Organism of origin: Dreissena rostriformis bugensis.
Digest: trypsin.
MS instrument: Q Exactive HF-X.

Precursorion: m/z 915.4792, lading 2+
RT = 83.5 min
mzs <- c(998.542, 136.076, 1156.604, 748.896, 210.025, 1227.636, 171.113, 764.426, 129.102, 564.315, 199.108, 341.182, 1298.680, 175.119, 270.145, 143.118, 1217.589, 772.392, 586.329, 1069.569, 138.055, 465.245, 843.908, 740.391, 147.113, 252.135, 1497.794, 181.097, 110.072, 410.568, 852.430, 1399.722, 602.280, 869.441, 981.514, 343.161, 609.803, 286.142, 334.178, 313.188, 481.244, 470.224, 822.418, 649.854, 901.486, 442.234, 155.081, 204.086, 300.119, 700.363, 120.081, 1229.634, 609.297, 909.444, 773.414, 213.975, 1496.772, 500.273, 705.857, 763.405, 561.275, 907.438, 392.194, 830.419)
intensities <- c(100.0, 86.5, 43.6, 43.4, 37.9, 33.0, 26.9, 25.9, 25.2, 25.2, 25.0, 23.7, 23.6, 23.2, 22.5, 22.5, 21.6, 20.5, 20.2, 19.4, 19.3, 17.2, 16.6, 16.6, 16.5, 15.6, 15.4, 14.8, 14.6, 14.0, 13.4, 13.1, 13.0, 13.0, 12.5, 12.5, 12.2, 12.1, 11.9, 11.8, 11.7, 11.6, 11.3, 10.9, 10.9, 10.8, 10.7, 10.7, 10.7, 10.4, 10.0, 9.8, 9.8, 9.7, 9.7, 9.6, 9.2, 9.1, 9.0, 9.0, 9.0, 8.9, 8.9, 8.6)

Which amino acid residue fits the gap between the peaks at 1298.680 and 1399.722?
Subtraction gives 101.042, which matches the residue mass of threonine (T) (101.048).

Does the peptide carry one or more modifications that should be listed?
No modifications to list.

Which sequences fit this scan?
IGYPTAASAPHSIVNGFK 99%

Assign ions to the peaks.
110.072	imm(H)
120.081	imm(F)
129.102	y1-H2O
136.076	imm(Y)
143.118	a2
147.113	y1
171.113	b2
181.097	internal-PT-H2O
199.108	internal-PT
252.135	internal-PTA-H2O
270.145	internal-PTA
334.178	b3
341.182	internal-PTAA
465.245	y4
564.315	y5
649.854	y13++
700.363	y14++
740.391	b15++
748.896	y15++
764.426	y7
830.419	y16++
901.486	y8
981.514	y9-NH3
998.542	y9
1069.569	y10
1156.604	y11
1227.636	y12
1298.680	y13
1399.722	y14
1496.772	y15